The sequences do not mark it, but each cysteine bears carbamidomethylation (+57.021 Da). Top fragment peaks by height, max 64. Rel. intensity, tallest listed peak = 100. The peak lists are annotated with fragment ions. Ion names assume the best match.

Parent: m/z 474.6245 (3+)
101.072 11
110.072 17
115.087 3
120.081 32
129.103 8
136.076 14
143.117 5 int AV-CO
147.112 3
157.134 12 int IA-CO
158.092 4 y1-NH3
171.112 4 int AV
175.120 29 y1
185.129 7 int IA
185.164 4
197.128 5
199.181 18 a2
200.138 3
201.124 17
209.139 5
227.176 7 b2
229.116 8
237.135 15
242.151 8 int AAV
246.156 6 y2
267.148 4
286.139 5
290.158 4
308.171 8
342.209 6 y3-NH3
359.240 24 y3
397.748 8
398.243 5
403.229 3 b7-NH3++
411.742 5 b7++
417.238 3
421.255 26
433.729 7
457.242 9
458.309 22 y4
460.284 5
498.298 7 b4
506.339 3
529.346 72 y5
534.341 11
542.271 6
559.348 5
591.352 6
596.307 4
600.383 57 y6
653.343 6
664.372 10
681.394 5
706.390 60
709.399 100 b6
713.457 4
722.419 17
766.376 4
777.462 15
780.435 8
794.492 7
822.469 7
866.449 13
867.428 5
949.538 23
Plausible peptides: {"LLRDPNIAAVLAR": 0.99}
Modifications: none
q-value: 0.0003
Protein: L-seryl-tRNA(Sec) selenium transferase (selA, A0A7H8UCV8)
Organism: Enterobacter cloacae

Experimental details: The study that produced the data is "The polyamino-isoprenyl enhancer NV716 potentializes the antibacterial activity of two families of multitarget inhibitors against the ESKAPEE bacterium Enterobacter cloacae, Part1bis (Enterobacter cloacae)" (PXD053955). The sample was taken from Enterobacter cloacae. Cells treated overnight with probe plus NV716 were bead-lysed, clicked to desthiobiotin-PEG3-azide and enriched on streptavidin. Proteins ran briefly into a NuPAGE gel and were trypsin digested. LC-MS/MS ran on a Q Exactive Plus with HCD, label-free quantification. Sample conditions: strain: ATCC 23355; material: cell lysate; extract: streptavidin enrichment of click-labelled proteins. Cleaved with trypsin. Measurements were performed with Q Exactive Plus as the instrument. Charge deconvolution was applied to those fragments whose charge was readable.